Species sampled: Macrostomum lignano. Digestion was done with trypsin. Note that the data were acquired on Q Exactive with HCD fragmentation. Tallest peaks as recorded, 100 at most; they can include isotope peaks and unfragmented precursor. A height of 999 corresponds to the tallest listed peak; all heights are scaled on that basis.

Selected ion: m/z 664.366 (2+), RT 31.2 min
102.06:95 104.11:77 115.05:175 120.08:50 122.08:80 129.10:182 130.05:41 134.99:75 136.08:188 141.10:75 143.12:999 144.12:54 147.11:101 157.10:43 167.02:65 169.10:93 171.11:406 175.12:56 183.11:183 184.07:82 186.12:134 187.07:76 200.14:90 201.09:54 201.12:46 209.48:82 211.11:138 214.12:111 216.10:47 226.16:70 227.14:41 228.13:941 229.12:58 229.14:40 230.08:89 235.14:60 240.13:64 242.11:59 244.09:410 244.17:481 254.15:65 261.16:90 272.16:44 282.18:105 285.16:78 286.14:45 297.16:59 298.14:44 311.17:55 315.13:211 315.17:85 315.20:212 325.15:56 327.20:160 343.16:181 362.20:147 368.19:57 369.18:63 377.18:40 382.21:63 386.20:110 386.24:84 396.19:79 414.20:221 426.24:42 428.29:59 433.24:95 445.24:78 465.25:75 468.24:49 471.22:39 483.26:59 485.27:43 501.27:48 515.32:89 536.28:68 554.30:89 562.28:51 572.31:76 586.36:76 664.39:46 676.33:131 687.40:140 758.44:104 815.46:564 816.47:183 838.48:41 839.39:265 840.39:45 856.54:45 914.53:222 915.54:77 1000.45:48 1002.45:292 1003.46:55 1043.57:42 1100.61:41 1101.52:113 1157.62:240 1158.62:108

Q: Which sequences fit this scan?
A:
1. AVGGEVGATASLAPK | high

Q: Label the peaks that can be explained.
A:
mz,ion
102.06,immonium E
115.05,int GG
129.10,y1-H2O
141.10,int AP-CO
143.12,a2
144.12,a2 isotope
147.11,y1
157.10,int VG
169.10,int AP
171.11,b2
183.11,int SL-H2O
187.07,int GE
200.14,a3
201.12,int SL
211.11,int EV-H2O
214.12,int VGG
226.16,y2-H2O
227.14,y2-NH3
228.13,b3
229.12,int EV
229.14,b3 isotope
244.09,int GGE
244.17,y2
254.15,int ASL-H2O
272.16,int ASL
282.18,int LAP
285.16,b4
286.14,int GEV
315.20,y3
343.16,int VGGE
386.20,a5
396.19,b5-H2O
414.20,b5
428.29,y4
515.32,y5
586.36,y6
687.40,y7
758.44,y8
815.46,y9
816.47,y9 isotope
914.53,y10
915.54,y10 isotope
1043.57,y11
1100.61,y12
1157.62,y13
1158.62,y13 isotope
Probable second peptide in the scan: INVYYNEATGGK (2+), giving y3 261.16, b3 327.20, y4 362.20, y5 433.24, y6 562.28, y7 676.33, y8 839.39, y9 1002.45, y10 1101.52